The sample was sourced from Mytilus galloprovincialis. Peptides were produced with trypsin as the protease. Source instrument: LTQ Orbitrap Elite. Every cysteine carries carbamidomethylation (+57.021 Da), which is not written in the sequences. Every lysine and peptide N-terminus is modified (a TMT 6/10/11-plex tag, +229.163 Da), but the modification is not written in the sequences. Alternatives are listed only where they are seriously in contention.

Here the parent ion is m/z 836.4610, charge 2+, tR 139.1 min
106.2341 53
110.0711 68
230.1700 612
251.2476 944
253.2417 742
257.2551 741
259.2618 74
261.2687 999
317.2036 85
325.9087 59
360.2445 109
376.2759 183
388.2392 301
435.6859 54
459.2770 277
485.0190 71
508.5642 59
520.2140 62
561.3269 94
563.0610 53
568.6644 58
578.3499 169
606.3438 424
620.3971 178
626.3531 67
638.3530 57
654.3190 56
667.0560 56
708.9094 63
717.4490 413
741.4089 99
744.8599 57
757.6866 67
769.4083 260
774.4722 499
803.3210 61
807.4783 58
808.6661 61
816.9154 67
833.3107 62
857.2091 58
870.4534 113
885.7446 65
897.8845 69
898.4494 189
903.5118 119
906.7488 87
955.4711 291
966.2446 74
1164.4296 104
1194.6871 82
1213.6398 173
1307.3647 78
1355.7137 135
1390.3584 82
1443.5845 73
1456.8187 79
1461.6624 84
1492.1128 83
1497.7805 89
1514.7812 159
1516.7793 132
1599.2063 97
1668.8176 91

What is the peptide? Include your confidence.
SAAFYEGPPFK 99%

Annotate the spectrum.
230.1700 is intact tag, 774.4722 is y5, 606.3438 is b4, 717.4490 is y4, 388.2392 is b2, 955.4711 is b7, 459.2770 is b3, 769.4083 is b5, 898.4494 is b6, 376.2759 is y1, 620.3971 is y3, 1213.6398 is y8, 578.3499 is a4, 1355.7137 is y10, 903.5118 is y6, 870.4534 is a6, 360.2445 is a2, 741.4089 is a5, 317.2036 is b1

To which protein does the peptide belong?
Actin-interacting protein 1 (MGAL_10B076930, A0A8B6HDB4), residues 171 to 181.

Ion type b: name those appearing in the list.
b1, b2, b3, b4, b5, b6 and b7.